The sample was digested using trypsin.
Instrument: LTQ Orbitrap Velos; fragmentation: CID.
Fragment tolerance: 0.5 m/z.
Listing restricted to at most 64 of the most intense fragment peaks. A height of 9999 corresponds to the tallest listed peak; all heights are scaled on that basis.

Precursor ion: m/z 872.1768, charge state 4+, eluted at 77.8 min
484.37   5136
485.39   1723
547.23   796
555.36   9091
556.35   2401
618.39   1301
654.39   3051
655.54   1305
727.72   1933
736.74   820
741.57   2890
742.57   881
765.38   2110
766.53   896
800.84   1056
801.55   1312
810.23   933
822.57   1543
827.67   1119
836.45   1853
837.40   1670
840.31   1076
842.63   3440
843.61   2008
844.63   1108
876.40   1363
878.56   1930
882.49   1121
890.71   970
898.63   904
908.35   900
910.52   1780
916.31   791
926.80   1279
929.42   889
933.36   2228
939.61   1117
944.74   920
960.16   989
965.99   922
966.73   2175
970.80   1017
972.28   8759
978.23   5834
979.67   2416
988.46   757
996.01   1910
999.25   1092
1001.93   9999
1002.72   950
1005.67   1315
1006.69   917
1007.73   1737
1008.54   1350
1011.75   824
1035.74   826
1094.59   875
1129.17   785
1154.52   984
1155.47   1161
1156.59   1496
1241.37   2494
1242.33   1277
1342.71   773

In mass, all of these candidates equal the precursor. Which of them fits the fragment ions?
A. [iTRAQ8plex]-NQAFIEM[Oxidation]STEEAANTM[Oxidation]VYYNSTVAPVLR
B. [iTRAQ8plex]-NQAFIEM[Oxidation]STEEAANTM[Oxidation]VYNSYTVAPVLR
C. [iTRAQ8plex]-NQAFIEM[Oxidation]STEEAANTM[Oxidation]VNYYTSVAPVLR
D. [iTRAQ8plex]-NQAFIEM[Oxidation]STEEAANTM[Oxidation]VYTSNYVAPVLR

C, sequence [iTRAQ8plex]-NQAFIEM[Oxidation]STEEAANTM[Oxidation]VNYYTSVAPVLR. Matched b and y ions stand at 13 for A, 13 for B, 15 for C and 12 for D.

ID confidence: firm
Fragment ions: 484.37 -> y4, 555.36 -> y5, 654.39 -> y6, 741.57 -> y7, 842.63 -> y8, 1005.67 -> y9, 908.35 -> y16++, 547.23 -> b2, 618.39 -> b3, 765.38 -> b4, 878.56 -> b5, 1007.73 -> b6, 1154.52 -> b7, 1342.71 -> b9, 1241.37 -> b19++, 988.46 -> y9-NH3, 979.67 -> b15++ or a6, 485.39 -> y4 iso1, 556.35 -> y5 iso1, 655.54 -> y6 iso1, 742.57 -> y7 iso1, 766.53 -> b4 iso1, 843.61 -> y8 iso1, 1006.69 -> y9 iso1, 1008.54 -> b6 iso1